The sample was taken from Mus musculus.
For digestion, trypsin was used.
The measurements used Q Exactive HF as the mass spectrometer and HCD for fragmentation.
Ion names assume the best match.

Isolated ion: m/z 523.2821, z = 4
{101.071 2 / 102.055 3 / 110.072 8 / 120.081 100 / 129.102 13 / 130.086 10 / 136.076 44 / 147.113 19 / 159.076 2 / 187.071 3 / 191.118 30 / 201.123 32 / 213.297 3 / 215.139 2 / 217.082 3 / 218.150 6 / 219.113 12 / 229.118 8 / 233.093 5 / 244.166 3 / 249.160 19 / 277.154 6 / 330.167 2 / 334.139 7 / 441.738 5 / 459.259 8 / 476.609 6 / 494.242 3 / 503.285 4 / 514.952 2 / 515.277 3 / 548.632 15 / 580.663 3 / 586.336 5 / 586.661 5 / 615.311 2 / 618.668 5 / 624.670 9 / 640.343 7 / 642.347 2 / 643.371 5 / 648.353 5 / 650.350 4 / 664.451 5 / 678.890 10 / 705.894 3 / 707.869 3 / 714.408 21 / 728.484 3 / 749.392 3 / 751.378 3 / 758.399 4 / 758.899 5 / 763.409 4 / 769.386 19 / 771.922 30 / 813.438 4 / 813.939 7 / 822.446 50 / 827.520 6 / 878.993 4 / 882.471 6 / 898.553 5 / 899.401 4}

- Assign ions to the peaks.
    147.11 y1
  218.15 y2
  728.48 y6
  643.37 y11^2
  678.89 y12^2
  714.41 y13^2
  476.61 y13^3
  771.92 y14^2
  514.95 y14^3
  822.45 y15^2
  548.63 y15^3
  878.99 y16^2
  624.67 y17^3
  648.35 y18^3
  219.11 b2
  334.14 b3
  129.10 y1-H2O
  130.09 y1-NH3
  201.12 y2-NH3
  705.89 y13-NH3^2
  763.41 y14-NH3^2
  813.44 y15-H2O^2
  813.94 y15-NH3^2
  191.12 a2
  159.08 internal AS
  187.07 internal AD
  215.14 internal LT
  217.08 internal TD
  229.12 internal DL
  330.17 internal DLT
  101.07 imm(Q)
  102.06 imm(E)
  120.08 imm(F)

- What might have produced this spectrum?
  * FADLTDAASRNAELLRQAK, 99%